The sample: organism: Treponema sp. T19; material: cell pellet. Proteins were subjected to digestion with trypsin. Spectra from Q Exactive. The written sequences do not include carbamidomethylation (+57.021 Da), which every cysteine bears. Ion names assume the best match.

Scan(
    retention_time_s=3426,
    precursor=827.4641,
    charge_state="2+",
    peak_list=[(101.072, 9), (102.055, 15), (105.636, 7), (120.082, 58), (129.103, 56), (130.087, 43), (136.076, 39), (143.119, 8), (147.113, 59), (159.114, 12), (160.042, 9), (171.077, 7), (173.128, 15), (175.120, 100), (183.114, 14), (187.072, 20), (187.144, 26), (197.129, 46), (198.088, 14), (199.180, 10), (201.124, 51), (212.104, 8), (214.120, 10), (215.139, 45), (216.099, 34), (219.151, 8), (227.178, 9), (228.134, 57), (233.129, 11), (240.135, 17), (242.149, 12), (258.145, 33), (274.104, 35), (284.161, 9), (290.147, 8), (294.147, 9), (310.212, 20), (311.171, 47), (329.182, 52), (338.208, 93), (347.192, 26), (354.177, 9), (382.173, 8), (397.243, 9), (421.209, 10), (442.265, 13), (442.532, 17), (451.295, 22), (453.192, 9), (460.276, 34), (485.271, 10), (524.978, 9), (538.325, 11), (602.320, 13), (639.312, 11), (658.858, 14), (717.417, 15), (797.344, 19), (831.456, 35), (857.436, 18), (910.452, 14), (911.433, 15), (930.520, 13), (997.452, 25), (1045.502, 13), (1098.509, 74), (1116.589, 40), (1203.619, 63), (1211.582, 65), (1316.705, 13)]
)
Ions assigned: {"101.072": "immonium Q", "102.055": "immonium E", "129.103": "y1-H2O", "130.087": "y1-NH3", "147.113": "y1", "197.129": "a2", "258.145": "y2-H2O", "274.104": "SGE internal", "310.212": "a3", "329.182": "y3-H2O", "338.208": "b3", "347.192": "y3", "442.265": "y4-H2O", "451.295": "b4", "460.276": "y4", "485.271": "NKEL internal", "538.325": "b5", "602.320": "y11^2", "658.858": "y12^2", "717.417": "y6", "831.456": "y7", "930.520": "y8", "1116.589": "y10", "1203.619": "y11", "1316.705": "y12"}
Candidates:
#1 (pyro)-QIILSGEVNKELAEK [0.70]
#2 (pyro)-QILLSGEVNKELAEK [0.25]